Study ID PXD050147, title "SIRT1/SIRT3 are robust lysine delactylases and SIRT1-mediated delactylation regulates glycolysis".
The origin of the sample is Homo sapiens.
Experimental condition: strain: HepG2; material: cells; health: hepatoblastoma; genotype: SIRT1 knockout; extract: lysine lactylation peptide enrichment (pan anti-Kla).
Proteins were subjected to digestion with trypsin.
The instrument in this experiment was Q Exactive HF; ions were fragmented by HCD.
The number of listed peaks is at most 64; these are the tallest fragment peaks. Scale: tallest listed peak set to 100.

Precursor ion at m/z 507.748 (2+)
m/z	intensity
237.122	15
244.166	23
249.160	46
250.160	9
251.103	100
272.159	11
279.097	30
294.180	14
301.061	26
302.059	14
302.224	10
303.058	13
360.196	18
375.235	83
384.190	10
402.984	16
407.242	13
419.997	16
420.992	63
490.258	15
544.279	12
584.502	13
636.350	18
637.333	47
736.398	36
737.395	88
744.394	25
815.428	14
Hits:
  DYVFDK[Lactyl]R | probable, 90%
Share of listed intensity explained: 39% | Backbone bonds with an ion: 4 of 6 | Protein: Chromodomain Y-like protein 2 (CDYL2, Q8N8U2) | Protein's organism: Homo sapiens
Matched peaks: 251.103 -> a2 | 279.097 -> b2 | 375.235 -> y2 | 490.258 -> y3 | 637.333 -> y4 | 736.398 -> y5